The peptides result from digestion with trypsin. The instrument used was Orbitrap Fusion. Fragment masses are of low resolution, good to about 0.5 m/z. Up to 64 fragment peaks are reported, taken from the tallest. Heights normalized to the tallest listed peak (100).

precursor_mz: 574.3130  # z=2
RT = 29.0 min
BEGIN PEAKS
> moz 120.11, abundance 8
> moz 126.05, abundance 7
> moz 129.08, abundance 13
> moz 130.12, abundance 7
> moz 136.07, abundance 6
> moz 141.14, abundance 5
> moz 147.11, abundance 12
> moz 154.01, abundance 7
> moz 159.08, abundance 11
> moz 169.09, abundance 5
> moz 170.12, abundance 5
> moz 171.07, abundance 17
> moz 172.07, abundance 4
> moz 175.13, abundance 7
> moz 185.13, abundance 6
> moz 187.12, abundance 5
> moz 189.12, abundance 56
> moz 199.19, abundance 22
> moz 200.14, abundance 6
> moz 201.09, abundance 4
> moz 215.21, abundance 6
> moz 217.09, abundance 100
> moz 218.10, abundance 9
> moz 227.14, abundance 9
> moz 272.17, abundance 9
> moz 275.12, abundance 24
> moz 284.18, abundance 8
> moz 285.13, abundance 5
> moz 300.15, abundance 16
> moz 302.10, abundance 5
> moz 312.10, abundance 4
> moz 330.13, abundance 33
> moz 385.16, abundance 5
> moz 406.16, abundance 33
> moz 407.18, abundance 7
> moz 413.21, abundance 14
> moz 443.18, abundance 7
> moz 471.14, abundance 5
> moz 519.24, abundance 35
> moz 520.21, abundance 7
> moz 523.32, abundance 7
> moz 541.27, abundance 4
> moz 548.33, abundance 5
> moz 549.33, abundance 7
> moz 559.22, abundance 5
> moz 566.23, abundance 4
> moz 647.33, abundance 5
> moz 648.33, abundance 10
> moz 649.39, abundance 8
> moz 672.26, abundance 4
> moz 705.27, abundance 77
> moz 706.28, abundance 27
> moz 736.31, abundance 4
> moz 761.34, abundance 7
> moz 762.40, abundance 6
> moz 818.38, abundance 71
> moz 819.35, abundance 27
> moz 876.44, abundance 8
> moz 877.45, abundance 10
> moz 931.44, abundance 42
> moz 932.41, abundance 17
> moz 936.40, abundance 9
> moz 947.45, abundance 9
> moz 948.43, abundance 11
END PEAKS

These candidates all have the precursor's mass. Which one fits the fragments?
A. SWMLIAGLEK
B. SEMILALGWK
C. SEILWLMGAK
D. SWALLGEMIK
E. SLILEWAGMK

C = SEILWLMGAK. b and y ion matches: 1 for A, 3 for B, 10 for C, 2 for D and 4 for E.

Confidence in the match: confident, 99%
Interpreted peaks: 129.08 y1-H2O | 147.11 y1 | 159.08 imm. W | 189.12 a2 | 217.09 b2 | 218.10 y2 | 275.12 y3 | 302.10 a3 | 312.10 b3-H2O | 330.13 b3 | 406.16 y4 | 407.18 y4 isotope | 443.18 b4 | 519.24 y5 | 520.21 y5 isotope | 705.27 y6 | 706.28 y6 isotope | 818.38 y7 | 819.35 y7 isotope | 931.44 y8 | 932.41 y8 isotope